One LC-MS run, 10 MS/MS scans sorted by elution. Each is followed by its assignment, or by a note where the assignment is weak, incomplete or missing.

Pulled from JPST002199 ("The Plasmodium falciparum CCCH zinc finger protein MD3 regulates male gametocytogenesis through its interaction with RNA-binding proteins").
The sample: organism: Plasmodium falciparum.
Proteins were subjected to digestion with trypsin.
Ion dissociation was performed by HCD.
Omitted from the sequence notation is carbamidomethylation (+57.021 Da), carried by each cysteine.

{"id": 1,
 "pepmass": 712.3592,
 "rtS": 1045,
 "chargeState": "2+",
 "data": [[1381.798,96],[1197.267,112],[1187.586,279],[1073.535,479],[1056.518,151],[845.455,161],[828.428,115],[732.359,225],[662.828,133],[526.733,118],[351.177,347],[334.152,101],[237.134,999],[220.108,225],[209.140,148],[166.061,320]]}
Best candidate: VHNPMINTNQQK (90%)
Intensity explained: 78%; Neutral mass: 1422.704 Da
Peak identities: 209.140 (a2) | 237.134 (b2) | 334.152 (b3-NH3) | 351.177 (b3) | 662.828 (y11^2) | 732.359 (y6) | 828.428 (y7-NH3) | 845.455 (y7) | 1056.518 (y9-NH3) | 1073.535 (y9) | 1187.586 (y10)

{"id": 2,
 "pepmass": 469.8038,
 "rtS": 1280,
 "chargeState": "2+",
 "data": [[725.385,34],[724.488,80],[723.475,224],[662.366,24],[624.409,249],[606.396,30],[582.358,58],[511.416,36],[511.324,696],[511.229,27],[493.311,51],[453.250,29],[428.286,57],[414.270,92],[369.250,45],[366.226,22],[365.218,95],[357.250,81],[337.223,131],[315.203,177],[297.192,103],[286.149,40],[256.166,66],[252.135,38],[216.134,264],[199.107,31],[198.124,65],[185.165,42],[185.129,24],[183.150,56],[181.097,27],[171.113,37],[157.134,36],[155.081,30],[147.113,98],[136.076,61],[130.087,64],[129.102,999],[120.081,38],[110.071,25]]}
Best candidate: SKVIPGPIK (99%)
Intensity explained: 80%; Neutral mass: 937.593 Da
Peak identities: 129.102 (y1-H2O) | 130.087 (y1-NH3) | 147.113 (y1) | 155.081 (int. PG) | 198.124 (b2-H2O) | 199.107 (b2-NH3) | 216.134 (b2) | 252.135 (int. PGP) | 256.166 (y5^2) | 297.192 (b3-H2O) | 315.203 (b3) | 357.250 (y3) | 365.218 (int. IPGP) | 414.270 (y4) | 428.286 (b4) | 511.324 (y5) | 582.358 (b6) | 624.409 (y6) | 723.475 (y7)

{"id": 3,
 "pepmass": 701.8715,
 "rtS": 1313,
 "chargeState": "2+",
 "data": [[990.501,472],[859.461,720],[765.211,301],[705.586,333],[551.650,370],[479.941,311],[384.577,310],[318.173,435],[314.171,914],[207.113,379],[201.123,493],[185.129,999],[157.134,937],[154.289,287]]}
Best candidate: AIEVMNGKEINGK (90%)
Intensity explained: 62%; Neutral mass: 1401.728 Da
Peak identities: 157.134 (a2) | 185.129 (b2) | 314.171 (b3) | 318.173 (y3) | 859.461 (y8) | 990.501 (y9)

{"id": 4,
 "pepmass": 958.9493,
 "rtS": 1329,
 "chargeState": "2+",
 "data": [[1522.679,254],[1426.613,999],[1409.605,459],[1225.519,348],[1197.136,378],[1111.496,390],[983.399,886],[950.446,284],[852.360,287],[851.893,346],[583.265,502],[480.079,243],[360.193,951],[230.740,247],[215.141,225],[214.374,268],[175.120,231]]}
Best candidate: LTYISNNKNNGDNYMR (90%)
Intensity explained: 80%; Neutral mass: 1915.884 Da
Peak identities: 175.120 (y1) | 215.141 (b2) | 360.193 (b3-H2O) | 583.265 (y4) | 851.893 (y14^2) | 950.446 (precursor-NH3^2) | 983.399 (y8) | 1111.496 (y9) | 1225.519 (y10) | 1409.605 (y12-NH3) | 1426.613 (y12) | 1522.679 (y13-NH3)

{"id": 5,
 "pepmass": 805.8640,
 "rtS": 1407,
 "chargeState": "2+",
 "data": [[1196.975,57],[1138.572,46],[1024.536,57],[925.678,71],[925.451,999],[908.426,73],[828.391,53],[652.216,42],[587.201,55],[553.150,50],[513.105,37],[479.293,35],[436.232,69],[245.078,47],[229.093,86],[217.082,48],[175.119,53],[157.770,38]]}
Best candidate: DENNNVPYNYNVR (99%)
Intensity explained: 79%; Neutral mass: 1609.713 Da
Peak identities: 175.119 (y1) | 217.082 (a2) | 229.093 (int. NN) | 245.078 (b2) | 587.201 (b5) | 828.391 (y6) | 908.426 (y7-NH3) | 925.451 (y7) | 1024.536 (y8) | 1138.572 (y9)

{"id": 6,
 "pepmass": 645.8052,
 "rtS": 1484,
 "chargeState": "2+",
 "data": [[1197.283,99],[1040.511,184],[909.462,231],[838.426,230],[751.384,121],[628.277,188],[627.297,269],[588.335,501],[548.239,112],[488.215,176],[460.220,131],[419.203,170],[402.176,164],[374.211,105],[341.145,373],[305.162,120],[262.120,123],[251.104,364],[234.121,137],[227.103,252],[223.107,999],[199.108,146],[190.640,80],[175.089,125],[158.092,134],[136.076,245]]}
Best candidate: SYMASYPSSGIK (90%)
Intensity explained: 50%; Neutral mass: 1289.596 Da
Peak identities: 136.076 (immonium Y) | 223.107 (a2) | 251.104 (b2) | 588.335 (y6) | 751.384 (y7) | 838.426 (y8) | 909.462 (y9) | 1040.511 (y10)

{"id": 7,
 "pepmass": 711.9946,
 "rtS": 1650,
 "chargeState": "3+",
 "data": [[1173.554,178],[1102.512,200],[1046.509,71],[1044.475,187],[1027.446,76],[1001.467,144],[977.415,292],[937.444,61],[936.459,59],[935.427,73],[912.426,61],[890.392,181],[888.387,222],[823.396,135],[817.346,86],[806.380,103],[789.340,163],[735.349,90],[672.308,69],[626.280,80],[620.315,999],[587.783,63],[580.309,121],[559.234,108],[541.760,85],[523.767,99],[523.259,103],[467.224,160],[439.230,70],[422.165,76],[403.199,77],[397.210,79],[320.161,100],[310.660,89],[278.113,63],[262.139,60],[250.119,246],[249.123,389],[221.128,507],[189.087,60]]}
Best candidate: NYVDHTSINISTYNDSYK (90%)
Intensity explained: 28%; Neutral mass: 2132.962 Da
Peak identities: 250.119 (a2) | 278.113 (b2) | 397.210 (y3) | 439.230 (int. HTSI) | 626.280 (y5) | 789.340 (y6) | 817.346 (b7) | 890.392 (y7) | 912.426 (b8-H2O) | 977.415 (y8) | 1001.467 (y17-H2O^2) | 1027.446 (b9-NH3) | 1044.475 (b9)

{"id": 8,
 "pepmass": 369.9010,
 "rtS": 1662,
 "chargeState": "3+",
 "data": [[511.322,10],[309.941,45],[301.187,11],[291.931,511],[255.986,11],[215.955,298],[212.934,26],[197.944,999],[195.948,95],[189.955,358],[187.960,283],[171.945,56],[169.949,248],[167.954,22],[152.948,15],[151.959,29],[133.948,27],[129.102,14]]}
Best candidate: QNIKLPLGPK (60%)
Neutral mass: 1106.681 Da
Peak identities: 129.102 (y1-H2O) | 301.187 (y3) | 511.322 (y5)

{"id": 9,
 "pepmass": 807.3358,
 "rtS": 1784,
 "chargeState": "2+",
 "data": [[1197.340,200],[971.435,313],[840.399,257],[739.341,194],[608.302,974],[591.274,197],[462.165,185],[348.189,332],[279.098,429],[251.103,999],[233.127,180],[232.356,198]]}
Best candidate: DYNSYMTMPYSNK (99%)
Intensity explained: 87%; Neutral mass: 1612.657 Da
Peak identities: 251.103 (a2) | 279.098 (b2) | 348.189 (y3) | 462.165 (b4-H2O) | 591.274 (y5-NH3) | 608.302 (y5) | 739.341 (y6) | 840.399 (y7) | 971.435 (y8)

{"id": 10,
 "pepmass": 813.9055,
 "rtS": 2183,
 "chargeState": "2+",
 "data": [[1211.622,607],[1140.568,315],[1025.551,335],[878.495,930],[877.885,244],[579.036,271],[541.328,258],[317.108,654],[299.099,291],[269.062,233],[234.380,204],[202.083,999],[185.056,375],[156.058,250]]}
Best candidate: NSDVADFPYLTTGVK (90%)
Intensity explained: 70%; Neutral mass: 1625.796 Da
Peak identities: 185.056 (b2-NH3) | 202.083 (b2) | 299.099 (b3-H2O) | 317.108 (b3) | 878.495 (y8) | 1025.551 (y9) | 1211.622 (y11)